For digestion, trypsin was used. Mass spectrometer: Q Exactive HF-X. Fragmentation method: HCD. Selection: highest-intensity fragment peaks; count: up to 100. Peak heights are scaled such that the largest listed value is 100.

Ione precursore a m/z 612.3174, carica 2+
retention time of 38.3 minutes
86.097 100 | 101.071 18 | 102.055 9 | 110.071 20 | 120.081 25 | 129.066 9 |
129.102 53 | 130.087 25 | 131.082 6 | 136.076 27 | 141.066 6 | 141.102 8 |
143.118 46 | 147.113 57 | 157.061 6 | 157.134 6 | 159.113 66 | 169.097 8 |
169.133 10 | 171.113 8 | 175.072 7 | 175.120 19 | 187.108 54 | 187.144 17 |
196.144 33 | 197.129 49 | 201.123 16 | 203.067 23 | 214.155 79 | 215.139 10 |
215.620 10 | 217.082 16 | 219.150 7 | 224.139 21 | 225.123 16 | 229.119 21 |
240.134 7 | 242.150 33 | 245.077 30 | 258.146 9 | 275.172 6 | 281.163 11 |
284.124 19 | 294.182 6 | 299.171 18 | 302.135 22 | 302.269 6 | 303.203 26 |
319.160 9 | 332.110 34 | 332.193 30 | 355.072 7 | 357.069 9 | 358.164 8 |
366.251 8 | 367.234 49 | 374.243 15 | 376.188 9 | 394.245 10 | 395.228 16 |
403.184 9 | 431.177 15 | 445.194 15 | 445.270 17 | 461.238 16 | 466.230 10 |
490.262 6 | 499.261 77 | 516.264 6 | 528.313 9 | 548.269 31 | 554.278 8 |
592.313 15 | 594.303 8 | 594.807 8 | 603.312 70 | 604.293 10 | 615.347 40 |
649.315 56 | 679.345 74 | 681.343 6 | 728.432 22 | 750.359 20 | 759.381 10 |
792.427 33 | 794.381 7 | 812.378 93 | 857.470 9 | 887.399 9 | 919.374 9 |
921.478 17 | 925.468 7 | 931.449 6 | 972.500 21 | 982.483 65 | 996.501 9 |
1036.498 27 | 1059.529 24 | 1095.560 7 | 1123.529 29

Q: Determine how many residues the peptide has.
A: The peptide is 11 residues long.

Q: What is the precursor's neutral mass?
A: The expression (m/z − 1.00728) × 2 evaluates to 1222.620 Da.

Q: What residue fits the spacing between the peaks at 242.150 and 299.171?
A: The separation is 57.021, consistent with glycine (G) at residue mass 57.021.

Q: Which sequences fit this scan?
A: {"QLGIYTSEGQK": "99%"}

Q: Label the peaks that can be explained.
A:
86.10  imm L/I
101.07  a1
102.06  imm E
129.10  y1-H2O
130.09  y1-NH3
136.08  imm Y
147.11  y1
214.16  a2
224.14  b2-H2O
225.12  b2-NH3
242.15  b2
258.15  y2-NH3
275.17  y2
281.16  b3-H2O
299.17  b3
332.19  y3
394.25  b4-H2O
395.23  b4-NH3
461.24  y4
548.27  y5
603.31  prec-H2O++
649.32  y6
812.38  y7
925.47  y8
931.45  b9-H2O
982.48  y9
1095.56  y10

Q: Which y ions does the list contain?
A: y1, y2, y3, y4, y5, y6, y7, y8, y9 and y10.